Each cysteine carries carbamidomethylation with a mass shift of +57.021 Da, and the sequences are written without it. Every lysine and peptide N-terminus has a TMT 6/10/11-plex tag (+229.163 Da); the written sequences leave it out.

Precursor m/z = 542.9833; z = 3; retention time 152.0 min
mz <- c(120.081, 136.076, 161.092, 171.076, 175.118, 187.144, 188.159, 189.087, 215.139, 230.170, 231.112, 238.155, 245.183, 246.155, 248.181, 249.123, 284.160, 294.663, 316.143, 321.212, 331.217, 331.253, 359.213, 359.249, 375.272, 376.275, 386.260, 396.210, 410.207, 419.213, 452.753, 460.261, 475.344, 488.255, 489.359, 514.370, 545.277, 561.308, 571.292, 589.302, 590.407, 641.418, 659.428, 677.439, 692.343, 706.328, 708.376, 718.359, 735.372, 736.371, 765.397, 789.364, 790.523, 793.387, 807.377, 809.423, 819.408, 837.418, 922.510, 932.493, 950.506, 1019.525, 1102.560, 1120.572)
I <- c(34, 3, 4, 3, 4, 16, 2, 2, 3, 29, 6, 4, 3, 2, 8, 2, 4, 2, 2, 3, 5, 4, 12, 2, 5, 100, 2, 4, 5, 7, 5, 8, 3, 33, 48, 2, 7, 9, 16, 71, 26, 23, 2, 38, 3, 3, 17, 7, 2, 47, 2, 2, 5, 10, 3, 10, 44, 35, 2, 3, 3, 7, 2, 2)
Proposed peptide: EETFTLSTIK
How sure: 99%
Runners-up: none
Mods: only the fixed ones | Calculated monoisotopic mass: 1625.9282 Da | Share of listed intensity explained: 84% | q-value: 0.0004 | Organism: Homo sapiens | Residues the ladder does not order: none
Peaks accounted for:
  376.275 y1
  489.359 y2
  245.183 y2(2+)
  590.407 y3
  677.439 y4
  790.523 y5
  359.213 b1
  488.255 b2
  589.302 b3
  736.371 b4
  837.418 b5
  950.506 b6
  359.249 y1-17
  659.428 y4-18
  571.292 b3-18
  718.359 b4-18
  819.408 b5-18
  932.493 b6-18
  1019.525 b7-18
  1120.572 b8-18
  331.217 a1
  460.261 a2
  561.308 a3
  708.376 a4
  809.423 a5
  922.510 a6
  161.092 internal ST-28
  171.076 internal ST-18
  187.144 internal TL-28
  189.087 internal ST
  215.139 internal TL
  231.112 internal TF-18
  249.123 internal TF
  120.081 imm(F)
  230.170 tag ion

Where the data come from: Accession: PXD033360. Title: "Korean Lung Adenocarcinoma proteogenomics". Sample: Homo sapiens. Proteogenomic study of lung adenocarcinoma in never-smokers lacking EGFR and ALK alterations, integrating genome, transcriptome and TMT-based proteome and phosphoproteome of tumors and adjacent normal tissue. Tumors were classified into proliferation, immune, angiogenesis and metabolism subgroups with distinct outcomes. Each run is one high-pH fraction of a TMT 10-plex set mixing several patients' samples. Conditions of this sample: material: lung tissue; clinical group: never-smoker lung adenocarcinoma without EGFR or ALK alteration; extract: tryptic peptides, high-pH reversed-phase fraction, global proteome; fraction: 18. Proteolytic enzyme: trypsin. Instrument used: Q Exactive. Fragmentation used: HCD.